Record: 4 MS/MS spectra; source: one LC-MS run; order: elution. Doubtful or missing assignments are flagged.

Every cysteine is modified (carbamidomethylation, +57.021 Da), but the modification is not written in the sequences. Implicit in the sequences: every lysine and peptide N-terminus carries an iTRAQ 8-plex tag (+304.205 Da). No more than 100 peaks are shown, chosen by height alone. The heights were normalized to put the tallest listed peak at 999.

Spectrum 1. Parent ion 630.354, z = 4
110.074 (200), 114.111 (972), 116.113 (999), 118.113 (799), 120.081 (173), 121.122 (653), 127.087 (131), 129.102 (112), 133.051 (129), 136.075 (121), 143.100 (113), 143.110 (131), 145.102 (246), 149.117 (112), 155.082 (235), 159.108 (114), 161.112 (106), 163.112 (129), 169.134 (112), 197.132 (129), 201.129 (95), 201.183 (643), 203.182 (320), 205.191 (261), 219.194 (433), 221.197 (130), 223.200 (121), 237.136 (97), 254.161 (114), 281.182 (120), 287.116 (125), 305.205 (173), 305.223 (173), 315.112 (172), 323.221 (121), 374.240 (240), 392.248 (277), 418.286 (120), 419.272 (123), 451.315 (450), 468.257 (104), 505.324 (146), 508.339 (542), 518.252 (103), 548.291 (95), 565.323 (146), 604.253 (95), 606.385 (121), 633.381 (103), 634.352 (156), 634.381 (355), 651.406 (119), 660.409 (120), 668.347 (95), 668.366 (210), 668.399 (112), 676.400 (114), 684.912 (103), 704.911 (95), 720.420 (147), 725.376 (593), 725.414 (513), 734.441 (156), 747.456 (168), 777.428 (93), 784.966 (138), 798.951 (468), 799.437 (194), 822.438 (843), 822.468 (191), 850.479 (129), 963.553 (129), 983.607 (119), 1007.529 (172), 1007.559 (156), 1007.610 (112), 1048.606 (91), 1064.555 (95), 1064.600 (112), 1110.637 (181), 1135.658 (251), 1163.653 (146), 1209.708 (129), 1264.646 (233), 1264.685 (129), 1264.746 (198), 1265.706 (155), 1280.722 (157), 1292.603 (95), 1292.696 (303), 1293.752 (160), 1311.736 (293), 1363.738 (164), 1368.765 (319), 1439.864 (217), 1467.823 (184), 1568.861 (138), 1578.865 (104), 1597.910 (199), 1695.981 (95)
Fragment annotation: 451.315 -> y1, 651.406 -> y3, 634.381 -> y8^2, 684.912 -> y9^2, 1007.529 -> y15^2, 505.324 -> b2, 822.438 -> b5, 633.381 -> y3-H2O, 747.456 -> y4-NH3, 508.339 -> y6-H2O^2, 676.400 -> y9-NH3^2, 114.111 -> reporter ion, 116.113 -> reporter ion, 118.113 -> reporter ion, 121.122 -> reporter ion
Match: TVDTTAEQTSFRILEAK [low, 60%]; alternatively something unlisted [low, 40%]

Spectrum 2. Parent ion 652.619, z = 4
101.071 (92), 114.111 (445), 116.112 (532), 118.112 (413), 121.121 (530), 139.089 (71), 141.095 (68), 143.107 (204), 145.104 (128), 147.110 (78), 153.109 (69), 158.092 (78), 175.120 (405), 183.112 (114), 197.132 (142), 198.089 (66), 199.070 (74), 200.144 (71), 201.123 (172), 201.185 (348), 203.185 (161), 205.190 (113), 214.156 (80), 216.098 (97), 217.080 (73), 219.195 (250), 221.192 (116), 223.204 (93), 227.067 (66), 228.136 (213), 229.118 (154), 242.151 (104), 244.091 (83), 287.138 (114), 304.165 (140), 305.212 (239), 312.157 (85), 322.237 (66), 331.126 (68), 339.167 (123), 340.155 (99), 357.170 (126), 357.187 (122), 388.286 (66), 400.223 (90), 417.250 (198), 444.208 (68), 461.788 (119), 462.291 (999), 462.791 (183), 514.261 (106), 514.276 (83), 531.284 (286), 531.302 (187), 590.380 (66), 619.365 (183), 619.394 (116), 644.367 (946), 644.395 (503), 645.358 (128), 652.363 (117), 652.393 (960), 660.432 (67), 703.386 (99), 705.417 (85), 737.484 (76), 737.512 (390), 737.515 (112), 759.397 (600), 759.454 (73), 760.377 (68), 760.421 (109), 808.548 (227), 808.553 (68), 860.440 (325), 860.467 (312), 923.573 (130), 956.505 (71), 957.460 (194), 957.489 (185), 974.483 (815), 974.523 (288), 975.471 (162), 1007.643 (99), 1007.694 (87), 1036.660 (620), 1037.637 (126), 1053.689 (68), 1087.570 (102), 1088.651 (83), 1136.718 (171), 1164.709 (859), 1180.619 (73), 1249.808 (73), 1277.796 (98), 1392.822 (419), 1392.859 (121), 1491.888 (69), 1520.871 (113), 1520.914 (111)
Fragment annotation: nothing assigned
Match: no confident match

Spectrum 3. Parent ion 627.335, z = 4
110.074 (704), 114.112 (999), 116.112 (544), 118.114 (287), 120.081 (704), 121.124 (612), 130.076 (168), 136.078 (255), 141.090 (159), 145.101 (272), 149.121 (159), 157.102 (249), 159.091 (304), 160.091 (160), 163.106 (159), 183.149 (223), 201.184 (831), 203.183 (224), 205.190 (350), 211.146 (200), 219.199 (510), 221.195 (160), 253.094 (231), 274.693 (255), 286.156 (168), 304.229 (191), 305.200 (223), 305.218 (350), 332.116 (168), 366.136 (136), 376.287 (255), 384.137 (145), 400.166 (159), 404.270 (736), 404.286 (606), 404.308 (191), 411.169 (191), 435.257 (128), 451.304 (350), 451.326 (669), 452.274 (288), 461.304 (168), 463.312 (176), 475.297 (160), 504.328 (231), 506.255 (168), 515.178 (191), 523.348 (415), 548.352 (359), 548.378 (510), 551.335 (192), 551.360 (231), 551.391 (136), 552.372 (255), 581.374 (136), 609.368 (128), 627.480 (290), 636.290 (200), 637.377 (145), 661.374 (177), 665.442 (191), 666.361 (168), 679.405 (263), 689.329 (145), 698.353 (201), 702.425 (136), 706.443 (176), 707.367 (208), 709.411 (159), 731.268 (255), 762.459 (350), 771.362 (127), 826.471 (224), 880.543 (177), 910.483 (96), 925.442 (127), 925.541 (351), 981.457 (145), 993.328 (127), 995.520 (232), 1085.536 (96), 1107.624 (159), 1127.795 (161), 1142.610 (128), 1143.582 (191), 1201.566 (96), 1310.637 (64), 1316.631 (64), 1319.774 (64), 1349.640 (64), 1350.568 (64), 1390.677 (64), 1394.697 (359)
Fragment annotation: nothing assigned
Match: no reliable match

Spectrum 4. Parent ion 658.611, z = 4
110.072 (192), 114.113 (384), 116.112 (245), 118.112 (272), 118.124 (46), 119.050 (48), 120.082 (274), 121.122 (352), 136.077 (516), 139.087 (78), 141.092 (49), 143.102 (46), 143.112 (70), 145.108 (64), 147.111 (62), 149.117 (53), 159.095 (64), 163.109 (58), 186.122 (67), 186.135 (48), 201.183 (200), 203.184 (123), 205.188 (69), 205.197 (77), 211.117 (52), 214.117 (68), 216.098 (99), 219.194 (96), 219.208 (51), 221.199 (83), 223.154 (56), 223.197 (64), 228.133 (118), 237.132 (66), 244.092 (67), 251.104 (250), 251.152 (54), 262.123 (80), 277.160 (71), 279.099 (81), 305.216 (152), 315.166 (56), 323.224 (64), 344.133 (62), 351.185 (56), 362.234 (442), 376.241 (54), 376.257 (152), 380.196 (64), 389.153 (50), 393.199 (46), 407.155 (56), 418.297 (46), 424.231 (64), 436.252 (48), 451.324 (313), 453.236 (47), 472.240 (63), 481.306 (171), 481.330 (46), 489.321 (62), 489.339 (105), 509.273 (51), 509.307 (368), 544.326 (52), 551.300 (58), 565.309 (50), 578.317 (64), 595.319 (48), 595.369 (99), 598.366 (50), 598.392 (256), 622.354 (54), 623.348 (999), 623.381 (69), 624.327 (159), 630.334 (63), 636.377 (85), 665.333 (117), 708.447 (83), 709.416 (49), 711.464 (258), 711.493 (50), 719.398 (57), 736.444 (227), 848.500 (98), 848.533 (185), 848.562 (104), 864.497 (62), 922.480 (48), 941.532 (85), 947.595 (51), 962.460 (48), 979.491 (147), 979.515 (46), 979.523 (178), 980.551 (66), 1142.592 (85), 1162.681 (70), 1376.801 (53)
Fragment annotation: nothing assigned
Match: no peptide assigned

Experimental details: Material from Felis catus was analysed. Recorded for this sample: time: 7 days post-infection. Cleavage enzyme: trypsin. For these measurements the instrument was TripleTOF 5600.